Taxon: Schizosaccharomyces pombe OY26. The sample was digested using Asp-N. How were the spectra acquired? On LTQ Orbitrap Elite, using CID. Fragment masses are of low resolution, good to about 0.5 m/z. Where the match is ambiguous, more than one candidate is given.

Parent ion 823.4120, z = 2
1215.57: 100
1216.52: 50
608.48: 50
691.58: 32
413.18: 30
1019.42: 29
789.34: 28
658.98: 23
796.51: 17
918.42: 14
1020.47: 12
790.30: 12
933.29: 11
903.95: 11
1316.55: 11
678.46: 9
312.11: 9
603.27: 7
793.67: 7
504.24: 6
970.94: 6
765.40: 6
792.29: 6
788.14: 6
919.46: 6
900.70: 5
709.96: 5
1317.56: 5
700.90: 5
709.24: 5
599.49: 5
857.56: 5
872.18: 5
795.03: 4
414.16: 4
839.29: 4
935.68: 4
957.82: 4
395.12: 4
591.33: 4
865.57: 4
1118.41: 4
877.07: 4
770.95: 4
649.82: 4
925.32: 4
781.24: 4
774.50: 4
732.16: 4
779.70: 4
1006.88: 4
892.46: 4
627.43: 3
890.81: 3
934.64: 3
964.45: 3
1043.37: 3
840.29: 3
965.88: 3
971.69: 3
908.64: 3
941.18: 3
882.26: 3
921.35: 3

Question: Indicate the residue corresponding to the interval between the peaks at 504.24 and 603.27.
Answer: The spacing of 99.03 matches valine (V), whose residue mass is 99.07.

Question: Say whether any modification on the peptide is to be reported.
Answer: No modification to report.

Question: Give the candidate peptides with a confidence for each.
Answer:
- DLTTPVTEGEVDELK, probability 99%

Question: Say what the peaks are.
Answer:
* 1215.57 = y11
* 1216.52 = y11 iso1
* 608.48 = y11++
* 413.18 = b4-H2O
* 1019.42 = y9
* 789.34 = y7
* 658.98 = y12++
* 918.42 = y8
* 1020.47 = y9 iso1
* 790.30 = y7 iso1
* 1316.55 = y12
* 312.11 = b3-H2O
* 603.27 = y5
* 504.24 = y4
* 919.46 = y8 iso1
* 1317.56 = y12 iso1
* 839.29 = b8-H2O
* 395.12 = y7++
* 1118.41 = y10
* 627.43 = b6
* 1043.37 = b10

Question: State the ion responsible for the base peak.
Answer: m/z 1215.57 = y11; the last 11 residues (PVTEGEVDELK), charge 1+.